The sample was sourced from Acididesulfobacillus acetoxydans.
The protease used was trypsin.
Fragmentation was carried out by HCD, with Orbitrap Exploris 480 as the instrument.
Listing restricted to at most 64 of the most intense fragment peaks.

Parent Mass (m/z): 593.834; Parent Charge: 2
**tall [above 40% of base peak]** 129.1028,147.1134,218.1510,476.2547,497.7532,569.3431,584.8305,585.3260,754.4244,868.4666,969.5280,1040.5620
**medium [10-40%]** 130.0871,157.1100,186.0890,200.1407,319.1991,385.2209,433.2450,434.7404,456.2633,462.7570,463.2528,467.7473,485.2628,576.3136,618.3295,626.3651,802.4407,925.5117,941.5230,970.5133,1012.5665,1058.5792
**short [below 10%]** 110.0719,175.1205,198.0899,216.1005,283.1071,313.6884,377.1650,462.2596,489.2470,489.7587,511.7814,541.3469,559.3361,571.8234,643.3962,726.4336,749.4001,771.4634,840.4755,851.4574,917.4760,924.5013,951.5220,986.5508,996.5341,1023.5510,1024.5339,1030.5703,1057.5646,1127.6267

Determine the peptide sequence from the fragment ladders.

Given a precursor m/z of 593.834 and a charge of 2+, the neutral mass equals 1185.653 Da.

y-ion ladder, read starting at the C-terminus, from H2O plus a proton (19.018):
y1 147.1134: +128.0956 = K
y2 218.1510: +71.0376 = A
y3 319.1991: +101.0481 = T
y4 433.2450: +114.0459 = N
y6 618.3295: +185.0845 = a gap (could be A + N, or G + Q, in either order)
y8 802.4407: +184.1112 = a gap (could be A + L/I, in either order)
y9 917.4760: +115.0353 = D
y10 1030.5703: +113.0943 = L/I
Beyond the last y ion, up to the whole peptide (MH+): 156.09 = R

The b ladder begins at 1.007 (a proton) and is read from the N-terminus:
b ion 385.2209: +384.2136 = unidentified residues
b ion 456.2633: +71.0424 = A
b ion 569.3431: +113.0798 = L/I
b ion 626.3651: +57.0220 = G
b ion 754.4244: +128.0593 = Q
b ion 868.4666: +114.0422 = N
b ion 969.5280: +101.0614 = T
b ion 1040.5620: +71.0340 = A
Mass difference, last b ion to MH+ minus H2O: 128.09 = K

It matches RIDALGQNTAK, which is 1185.647 Da by calculation. The mass differences alone cannot distinguish L from I.

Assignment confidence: firm, 99%
Ion assignments:
mz,ion
147.1134,y1
218.1510,y2
319.1991,y3
433.2450,y4
618.3295,y6
802.4407,y8
917.4760,y9
1030.5703,y10
385.2209,b3
456.2633,b4
569.3431,b5
626.3651,b6
313.6884,b6++
754.4244,b7
868.4666,b8
434.7404,b8++
969.5280,b9
485.2628,b9++
1040.5620,b10
129.1028,y1-H2O
130.0871,y1-NH3
200.1407,y2-H2O
1012.5665,y10-H2O
851.4574,b8-NH3
951.5220,b9-H2O
476.2547,b9-H2O++
511.7814,b10-H2O++
541.3469,a5
726.4336,a7
840.4755,a8
941.5230,a9
584.8305,p-H2O++
585.3260,p-NH3++
186.0890,internal GQ
198.0899,internal NT-H2O
216.1005,internal NT